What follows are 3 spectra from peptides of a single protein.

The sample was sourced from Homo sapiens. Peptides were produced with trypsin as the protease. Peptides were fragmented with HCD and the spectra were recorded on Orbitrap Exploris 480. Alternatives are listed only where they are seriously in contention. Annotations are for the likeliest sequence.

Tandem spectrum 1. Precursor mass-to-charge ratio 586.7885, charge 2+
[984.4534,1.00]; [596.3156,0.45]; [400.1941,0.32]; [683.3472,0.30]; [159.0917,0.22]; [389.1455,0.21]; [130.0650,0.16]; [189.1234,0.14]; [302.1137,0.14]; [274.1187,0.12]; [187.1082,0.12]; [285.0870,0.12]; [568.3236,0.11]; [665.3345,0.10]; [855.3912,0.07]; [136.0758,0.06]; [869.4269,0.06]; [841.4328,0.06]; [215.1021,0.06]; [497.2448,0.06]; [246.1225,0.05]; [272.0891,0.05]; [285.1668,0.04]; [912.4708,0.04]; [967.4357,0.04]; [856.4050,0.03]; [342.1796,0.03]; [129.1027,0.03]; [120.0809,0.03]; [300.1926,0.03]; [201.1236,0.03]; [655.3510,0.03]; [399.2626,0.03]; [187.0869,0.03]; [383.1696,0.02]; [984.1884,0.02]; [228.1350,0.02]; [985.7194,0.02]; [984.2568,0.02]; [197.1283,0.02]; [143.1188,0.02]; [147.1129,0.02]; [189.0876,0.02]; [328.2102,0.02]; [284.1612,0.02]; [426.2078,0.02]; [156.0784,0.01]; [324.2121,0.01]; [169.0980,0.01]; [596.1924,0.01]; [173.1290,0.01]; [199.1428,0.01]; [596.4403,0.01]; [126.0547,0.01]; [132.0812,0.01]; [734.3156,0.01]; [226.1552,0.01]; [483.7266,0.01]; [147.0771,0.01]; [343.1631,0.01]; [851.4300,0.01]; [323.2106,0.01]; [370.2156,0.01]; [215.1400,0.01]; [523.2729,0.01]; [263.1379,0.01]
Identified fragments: immonium W (159.0917), int VS-H2O (169.0980), int VS (187.1082), y2 (189.1234), int PV (197.1283), int DV (215.1021), int SW-CO (246.1225), int SW (274.1187), int PVS (284.1612), b2 (285.1668), int WD (302.1137), b6²⁺ (342.1796), b3-NH3 (383.1696), int SWD (389.1455), b3 (400.1941), b7-H2O²⁺ (426.2078), b8-H2O²⁺ (483.7266), b4 (497.2448), a5 (568.3236), b5 (596.3156), a6 (655.3510), b6-H2O (665.3345), b6 (683.3472), a7 (841.4328), b7 (869.4269), b8-NH3 (967.4357), b8 (984.4534)
Plausible peptides:
1. RQDPVSWDVA, 99%

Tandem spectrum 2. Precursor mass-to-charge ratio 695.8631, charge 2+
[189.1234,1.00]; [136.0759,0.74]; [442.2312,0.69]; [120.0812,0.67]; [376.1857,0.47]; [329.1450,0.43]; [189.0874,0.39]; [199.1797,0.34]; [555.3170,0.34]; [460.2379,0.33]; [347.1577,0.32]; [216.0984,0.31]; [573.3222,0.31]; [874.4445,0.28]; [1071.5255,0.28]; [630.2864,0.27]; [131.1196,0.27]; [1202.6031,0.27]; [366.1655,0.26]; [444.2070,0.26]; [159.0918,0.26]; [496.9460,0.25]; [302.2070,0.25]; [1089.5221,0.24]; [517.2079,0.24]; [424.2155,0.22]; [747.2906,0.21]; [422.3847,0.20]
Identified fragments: immonium W (159.0918), b2 (189.0874), y2 (189.1234), int SQ (216.0984), y3 (302.2070), b4-H2O (329.1450), b4 (347.1577), b5-H2O (442.2312), int DSQL (444.2070), b5 (460.2379), int WDSQ (517.2079), b6-H2O (555.3170), b6 (573.3222), b10 (1089.5221), b11 (1202.6031)
Plausible peptides:
1. STGTIIWDSQLLG, 99%

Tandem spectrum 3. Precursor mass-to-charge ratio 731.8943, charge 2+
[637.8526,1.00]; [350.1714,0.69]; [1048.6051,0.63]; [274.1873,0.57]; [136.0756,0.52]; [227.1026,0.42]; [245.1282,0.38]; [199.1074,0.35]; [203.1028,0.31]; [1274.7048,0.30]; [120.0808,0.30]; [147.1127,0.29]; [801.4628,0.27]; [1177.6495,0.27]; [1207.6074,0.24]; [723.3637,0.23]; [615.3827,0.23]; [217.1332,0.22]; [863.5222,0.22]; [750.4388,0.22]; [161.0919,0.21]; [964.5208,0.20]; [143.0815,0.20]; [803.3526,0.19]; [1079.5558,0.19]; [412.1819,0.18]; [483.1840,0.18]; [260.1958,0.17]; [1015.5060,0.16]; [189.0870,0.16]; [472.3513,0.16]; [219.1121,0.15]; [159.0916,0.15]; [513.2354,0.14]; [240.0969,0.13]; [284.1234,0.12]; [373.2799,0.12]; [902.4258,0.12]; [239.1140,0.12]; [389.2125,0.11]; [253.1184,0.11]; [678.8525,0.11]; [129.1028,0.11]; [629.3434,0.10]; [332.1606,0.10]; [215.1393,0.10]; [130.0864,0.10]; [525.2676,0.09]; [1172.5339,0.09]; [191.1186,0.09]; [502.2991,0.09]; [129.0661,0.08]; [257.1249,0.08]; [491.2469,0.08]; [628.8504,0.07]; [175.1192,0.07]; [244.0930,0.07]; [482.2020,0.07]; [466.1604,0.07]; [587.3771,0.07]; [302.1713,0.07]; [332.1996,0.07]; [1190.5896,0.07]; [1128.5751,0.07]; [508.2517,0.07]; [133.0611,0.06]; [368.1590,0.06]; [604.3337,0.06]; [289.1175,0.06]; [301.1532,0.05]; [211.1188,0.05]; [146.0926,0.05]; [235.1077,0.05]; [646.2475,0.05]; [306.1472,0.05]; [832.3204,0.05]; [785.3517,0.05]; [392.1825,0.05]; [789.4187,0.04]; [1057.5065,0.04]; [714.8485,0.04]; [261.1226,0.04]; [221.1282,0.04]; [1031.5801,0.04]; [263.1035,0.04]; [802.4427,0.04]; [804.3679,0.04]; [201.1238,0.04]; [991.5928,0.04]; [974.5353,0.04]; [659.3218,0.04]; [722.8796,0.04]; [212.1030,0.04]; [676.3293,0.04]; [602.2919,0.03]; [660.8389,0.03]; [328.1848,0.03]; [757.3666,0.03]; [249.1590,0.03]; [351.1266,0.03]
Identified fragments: y1-H2O (129.1028), y1-NH3 (130.0864), immonium Y (136.0756), y1 (147.1127), a2 (161.0919), b2 (189.0870), y2 (260.1958), int PEG (284.1234), int DVL (328.1848), y3 (373.2799), int LYD (392.1825), int PEGQ (412.1819), y4 (472.3513), int LYDV (491.2469), int PEGQL (525.2676), y5 (587.3771), y11-H2O²⁺ (628.8504), y11-NH3²⁺ (629.3434), y11²⁺ (637.8526), precursor-H2O²⁺ (722.8796), y6 (750.4388), y7 (863.5222), y8 (991.5928), y9-NH3 (1031.5801), y9 (1048.6051), y10 (1177.6495), y11 (1274.7048)
Plausible peptides:
1. STPEGQLYDVLIK, 99%

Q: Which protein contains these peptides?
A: Maltase-glucoamylase (MGAM, O43451).